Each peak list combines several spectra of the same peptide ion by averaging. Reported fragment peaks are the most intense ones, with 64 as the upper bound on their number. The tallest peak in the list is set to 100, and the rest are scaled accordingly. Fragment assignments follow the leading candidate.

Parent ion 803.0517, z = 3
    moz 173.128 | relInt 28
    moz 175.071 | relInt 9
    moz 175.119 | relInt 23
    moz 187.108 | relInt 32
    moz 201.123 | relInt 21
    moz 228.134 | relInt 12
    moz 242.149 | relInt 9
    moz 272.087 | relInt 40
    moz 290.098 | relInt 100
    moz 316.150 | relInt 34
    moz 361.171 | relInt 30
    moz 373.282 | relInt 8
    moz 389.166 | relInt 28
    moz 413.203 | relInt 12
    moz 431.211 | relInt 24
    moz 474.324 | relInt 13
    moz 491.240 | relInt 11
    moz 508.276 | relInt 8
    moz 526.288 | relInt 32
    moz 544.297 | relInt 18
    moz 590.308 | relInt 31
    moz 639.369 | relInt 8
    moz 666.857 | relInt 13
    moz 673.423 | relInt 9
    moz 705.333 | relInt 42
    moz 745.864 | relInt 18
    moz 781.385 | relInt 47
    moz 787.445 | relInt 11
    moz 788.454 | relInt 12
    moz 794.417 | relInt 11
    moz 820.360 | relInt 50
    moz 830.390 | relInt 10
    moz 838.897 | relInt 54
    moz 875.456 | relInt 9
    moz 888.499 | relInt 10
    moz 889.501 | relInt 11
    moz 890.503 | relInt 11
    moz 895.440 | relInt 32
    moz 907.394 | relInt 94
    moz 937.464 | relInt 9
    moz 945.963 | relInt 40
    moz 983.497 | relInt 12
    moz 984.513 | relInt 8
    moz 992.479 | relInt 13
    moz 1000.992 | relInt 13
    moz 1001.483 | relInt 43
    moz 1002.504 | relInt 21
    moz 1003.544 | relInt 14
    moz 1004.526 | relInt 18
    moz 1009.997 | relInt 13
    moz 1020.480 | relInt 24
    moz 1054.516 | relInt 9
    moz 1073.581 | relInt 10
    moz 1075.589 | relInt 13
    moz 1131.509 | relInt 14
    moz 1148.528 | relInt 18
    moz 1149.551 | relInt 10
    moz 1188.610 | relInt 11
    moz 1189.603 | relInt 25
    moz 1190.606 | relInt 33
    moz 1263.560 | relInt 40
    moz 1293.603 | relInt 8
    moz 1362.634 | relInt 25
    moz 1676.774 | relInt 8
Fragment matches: LS-CO internal 173.128; b2 175.071; y1 175.119; LS internal 201.123; VQ internal 228.134; QL internal 242.149; b3-H2O 272.087; b3 290.098; LSN(+0.98) internal 316.150; a4 361.171; b4 389.166; y4 491.240; y5 590.308; y6 705.333; y13++ 745.864; y14++ 781.385; y7 820.360; y15-NH3++ 830.390; y15++ 838.897; y16++ 895.440; y8 907.394; y17++ 945.963; y18-H2O++ 1000.992; y18-NH3++ 1001.483; y18++ 1009.997; y9 1020.480; y10-NH3 1131.509; y10 1148.528; y11 1263.560; y12 1362.634
Likeliest peptide: SSDVQTLN(+0.98)AKVDQLSN(+0.98)DVNAMR
Assignment confidence: 0.99
Competing matches: none close
Species: Escherichia coli
Residues the ladder does not order: N19-M21

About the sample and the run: The sample is from Escherichia coli. The spectra were recorded with HCD fragmentation.